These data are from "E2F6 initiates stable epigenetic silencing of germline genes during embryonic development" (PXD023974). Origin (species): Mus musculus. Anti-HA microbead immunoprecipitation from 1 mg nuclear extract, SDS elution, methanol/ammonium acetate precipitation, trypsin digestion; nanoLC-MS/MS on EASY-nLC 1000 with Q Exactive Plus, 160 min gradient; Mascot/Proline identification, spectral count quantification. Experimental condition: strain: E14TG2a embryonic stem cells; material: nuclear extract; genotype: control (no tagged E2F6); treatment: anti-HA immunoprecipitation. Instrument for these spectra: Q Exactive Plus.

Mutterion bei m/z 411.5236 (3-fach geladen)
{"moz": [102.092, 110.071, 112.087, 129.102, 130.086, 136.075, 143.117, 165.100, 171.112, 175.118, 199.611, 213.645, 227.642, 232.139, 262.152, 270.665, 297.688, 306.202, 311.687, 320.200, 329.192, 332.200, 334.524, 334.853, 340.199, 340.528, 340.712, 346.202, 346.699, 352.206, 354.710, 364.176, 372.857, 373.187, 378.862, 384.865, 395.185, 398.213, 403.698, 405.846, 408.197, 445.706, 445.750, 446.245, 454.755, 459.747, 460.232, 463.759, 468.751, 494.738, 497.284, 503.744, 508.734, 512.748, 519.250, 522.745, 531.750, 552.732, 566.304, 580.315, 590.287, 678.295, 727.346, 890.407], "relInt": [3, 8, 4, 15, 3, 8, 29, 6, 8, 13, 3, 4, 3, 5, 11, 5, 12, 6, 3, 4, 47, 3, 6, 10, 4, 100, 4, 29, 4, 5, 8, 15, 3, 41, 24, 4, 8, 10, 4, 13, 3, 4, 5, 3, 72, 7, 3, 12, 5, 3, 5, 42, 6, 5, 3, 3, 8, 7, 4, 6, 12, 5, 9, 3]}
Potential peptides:
- KSRVS(ph)VS(ph)PGR - probable, 85%
- KS(ph)RVSVS(ph)PGR - unlikely, 15%
Mods: phosphorylation on S5 and phosphorylation on S7; Chemical formula: C44H83N17O20P2; Explained intensity: 27%; Protein's organism: Mus musculus; Precursor neutral mass: 1231.549 Da; Order not fixed by the main ion series: S2-S7
Peak labels under the best match: [(175.118, "y1"), (232.139, "y2"), (329.192, "y3"), (165.100, "y3++"), (552.732, "y9++"), (398.213, "y4-H3PO4"), (199.611, "y4-H3PO4++"), (497.284, "y5-H3PO4"), (460.232, "y8-H3PO4++"), (503.744, "y9-H3PO4++"), (227.642, "b4-NH3++"), (270.665, "b5-H3PO4++"), (320.200, "b6-H3PO4++"), (403.698, "b7-H3PO4++"), (378.862, "prec-H3PO4+++"), (405.846, "prec-NH3+++"), (112.087, "Imm-R-NH3")]